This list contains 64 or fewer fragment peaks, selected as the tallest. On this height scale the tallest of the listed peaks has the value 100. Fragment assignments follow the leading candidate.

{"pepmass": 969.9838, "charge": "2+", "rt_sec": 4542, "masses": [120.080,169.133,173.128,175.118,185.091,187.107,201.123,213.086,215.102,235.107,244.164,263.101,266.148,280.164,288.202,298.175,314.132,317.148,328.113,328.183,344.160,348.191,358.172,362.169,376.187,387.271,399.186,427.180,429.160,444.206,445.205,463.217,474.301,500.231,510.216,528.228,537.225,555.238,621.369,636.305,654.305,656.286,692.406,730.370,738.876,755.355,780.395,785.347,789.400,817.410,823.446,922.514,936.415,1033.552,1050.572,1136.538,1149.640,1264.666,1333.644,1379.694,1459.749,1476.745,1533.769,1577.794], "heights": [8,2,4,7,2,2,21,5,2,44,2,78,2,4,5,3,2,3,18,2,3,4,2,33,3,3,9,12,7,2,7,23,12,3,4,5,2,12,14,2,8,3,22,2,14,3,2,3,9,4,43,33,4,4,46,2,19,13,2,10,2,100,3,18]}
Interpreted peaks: y1 +R = 175.118 | y2 +L = 288.202 | y3 +V = 387.271 | y4 +S = 474.301 | y5 +F = 621.369 | y6 +A = 692.406 | y7 +M = 823.446 | y8 +V = 922.514 | y9 +Q = 1050.572 | y10 +V = 1149.640 | y11 +D = 1264.666 | y12 +D = 1379.694 | y13 +P = 1476.745 | y13^2 = 738.876 | y14 +T = 1577.794 | y14^2 = 789.400 | b2 +DF = 263.101 | b3 +V = 362.169 | b4 +T = 463.217 | y9-17 = 1033.552 | y13-17^2 = 730.370 | y14-18^2 = 780.395 | b3-18 = 344.160 | b4-18 = 445.205 | a2 = 235.107 | int VT-28 = 173.128 | int PD-28 = 185.091 | int SV = 187.107 | int VT = 201.123 | int PD = 213.086 | int DV = 215.102 | int VTP-18 = 280.164 | int VTP = 298.175 | int TPD = 314.132 | int PDD = 328.113 | int FVT = 348.191 | int PDDV = 427.180 | int TPDD = 429.160 | int PDDVQ = 555.238 | int PDDVQV = 654.305 | Imm-F = 120.080
Sequence: DFVTPDDVQVMAFSVLR (prob. 99%)
Modified residues: none; Formula: C87H135N21O27S; Theoretical neutral mass: 1937.9557 Da; Mass error: -1.4 ppm; Share of listed intensity explained: 91%; Backbone bonds with an ion: 15 of 16; Species: Vibrio cholerae; Measured neutral mass: 1937.953 Da; Order not fixed by the main ion series: D1-F2

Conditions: The sample was obtained from Vibrio cholerae O1 biovar El Tor str. N16961. enzyme=trypsin. Instrument: Q Exactive Plus, HCD.